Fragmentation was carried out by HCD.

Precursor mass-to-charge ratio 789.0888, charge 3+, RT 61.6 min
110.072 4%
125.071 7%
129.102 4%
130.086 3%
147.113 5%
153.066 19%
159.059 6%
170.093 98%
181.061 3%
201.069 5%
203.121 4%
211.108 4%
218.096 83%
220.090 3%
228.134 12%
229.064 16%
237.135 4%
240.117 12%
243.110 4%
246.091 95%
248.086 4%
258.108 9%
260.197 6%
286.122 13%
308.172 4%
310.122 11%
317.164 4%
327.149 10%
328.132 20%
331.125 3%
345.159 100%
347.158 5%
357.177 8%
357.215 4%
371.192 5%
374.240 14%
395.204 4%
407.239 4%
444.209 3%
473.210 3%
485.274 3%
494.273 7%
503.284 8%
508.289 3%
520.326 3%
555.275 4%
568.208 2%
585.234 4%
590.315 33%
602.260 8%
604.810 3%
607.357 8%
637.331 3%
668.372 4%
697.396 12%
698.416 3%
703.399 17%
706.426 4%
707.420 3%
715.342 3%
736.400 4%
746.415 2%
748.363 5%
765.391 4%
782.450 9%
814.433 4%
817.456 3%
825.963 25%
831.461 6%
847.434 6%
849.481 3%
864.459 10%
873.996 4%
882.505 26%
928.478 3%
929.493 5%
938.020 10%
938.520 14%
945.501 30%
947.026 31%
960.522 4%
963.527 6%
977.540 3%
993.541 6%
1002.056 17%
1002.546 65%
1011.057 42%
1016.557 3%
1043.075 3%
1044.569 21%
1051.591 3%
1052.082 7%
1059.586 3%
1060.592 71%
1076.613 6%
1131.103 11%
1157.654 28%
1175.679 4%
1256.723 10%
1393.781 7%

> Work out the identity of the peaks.
m/z 147.113: y_1
m/z 260.197: y_2
m/z 374.240: y_3
m/z 503.284: y_4
m/z 590.315: y_5
m/z 703.399: y_6
m/z 831.461: y_7
m/z 945.501: y_8
m/z 1044.569: y_9
m/z 1157.654: y_10
m/z 1256.723: y_11
m/z 1393.781: y_12
m/z 697.396: y_12^2+
m/z 782.450: y_14^2+
m/z 825.963: y_15^2+
m/z 882.505: y_16^2+
m/z 947.026: y_17^2+
m/z 1011.057: y_18^2+
m/z 1060.592: y_19^2+
m/z 246.091: b_2
m/z 345.159: b_3
m/z 602.260: b_5
m/z 715.342: b_6
m/z 555.275: b_10^2+
m/z 604.810: b_11^2+
m/z 129.102: y_1-H2O
m/z 130.086: y_1-NH3
m/z 357.215: y_3-NH3
m/z 485.274: y_4-H2O
m/z 814.433: y_7-NH3
m/z 928.478: y_8-NH3
m/z 817.456: y_15-NH3^2+
m/z 873.996: y_16-NH3^2+
m/z 938.020: y_17-H2O^2+
m/z 938.520: y_17-NH3^2+
m/z 1002.056: y_18-H2O^2+
m/z 1002.546: y_18-NH3^2+
m/z 1051.591: y_19-H2O^2+
m/z 1052.082: y_19-NH3^2+
m/z 229.064: b_2-NH3
m/z 327.149: b_3-H2O
m/z 328.132: b_3-NH3
m/z 585.234: b_5-NH3
m/z 218.096: a_2
m/z 317.164: a_3
m/z 228.134: internal VQ
m/z 237.135: internal HV
m/z 243.110: internal NQ
m/z 258.108: internal QE
m/z 308.172: internal GLH
m/z 331.125: internal SEN
m/z 357.177: internal VQE
m/z 371.192: internal QEL
m/z 395.204: internal SGLH
m/z 407.239: internal GLHV
m/z 444.209: internal LSEN
m/z 110.072: H immonium

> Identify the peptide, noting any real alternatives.
#1 NMVQELSGLHVLVNQLSENLK: 0.99

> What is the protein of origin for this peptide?
Thrombospondin-2 (THBS2, P35442), residues 275 to 295.

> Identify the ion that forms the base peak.
m/z 345.159 = b_3; the first 3 residues (NMV), charge 1+.

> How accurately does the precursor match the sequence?
Expected m/z 789.0897; deviation -1.1 ppm.